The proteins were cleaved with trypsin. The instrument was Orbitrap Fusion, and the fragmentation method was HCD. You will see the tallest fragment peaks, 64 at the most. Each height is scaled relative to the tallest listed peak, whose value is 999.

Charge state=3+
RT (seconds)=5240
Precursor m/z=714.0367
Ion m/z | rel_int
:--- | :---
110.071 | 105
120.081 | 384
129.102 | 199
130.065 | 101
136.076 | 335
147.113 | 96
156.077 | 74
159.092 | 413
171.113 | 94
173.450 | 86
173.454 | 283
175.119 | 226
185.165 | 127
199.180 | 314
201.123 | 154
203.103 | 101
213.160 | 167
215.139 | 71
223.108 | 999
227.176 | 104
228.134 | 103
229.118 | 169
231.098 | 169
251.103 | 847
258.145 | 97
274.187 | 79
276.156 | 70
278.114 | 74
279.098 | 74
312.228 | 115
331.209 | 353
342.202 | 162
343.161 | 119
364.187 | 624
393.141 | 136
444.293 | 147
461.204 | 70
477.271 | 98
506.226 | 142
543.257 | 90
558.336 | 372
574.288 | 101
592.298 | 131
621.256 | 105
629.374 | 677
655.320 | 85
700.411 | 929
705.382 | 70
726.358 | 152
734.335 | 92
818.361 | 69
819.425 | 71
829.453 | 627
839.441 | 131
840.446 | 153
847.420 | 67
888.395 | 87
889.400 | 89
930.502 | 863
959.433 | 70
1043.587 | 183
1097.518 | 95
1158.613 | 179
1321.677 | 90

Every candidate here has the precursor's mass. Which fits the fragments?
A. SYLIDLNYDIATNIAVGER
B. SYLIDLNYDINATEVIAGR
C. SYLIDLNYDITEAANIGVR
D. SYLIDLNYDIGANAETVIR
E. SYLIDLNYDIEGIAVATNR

C; SYLIDLNYDITEAANIGVR.

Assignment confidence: 0.99
Annotated peaks:
- 175.119: y1
- 274.187: y2
- 331.209: y3
- 444.293: y4
- 558.336: y5
- 629.374: y6
- 700.411: y7
- 829.453: y8
- 930.502: y9
- 1043.587: y10
- 1158.613: y11
- 1321.677: y12
- 251.103: b2
- 364.187: b3
- 477.271: b4
- 592.298: b5
- 705.382: b6
- 819.425: b7
- 1097.518: b9
- 574.288: b5-H2O
- 223.108: a2
- 171.113: internal IG
- 199.180: internal LI-CO
- 201.123: internal ID-CO
- 203.103: internal TE-CO
- 215.139: internal IT
- 227.176: internal LI
- 228.134: internal LN
- 229.118: internal ID
- 231.098: internal TE
- 278.114: internal NY
- 279.098: internal YD
- 342.202: internal LID
- 343.161: internal DLN
- 393.141: internal NYD
- 506.226: internal DLNY
- 136.076: immonium Y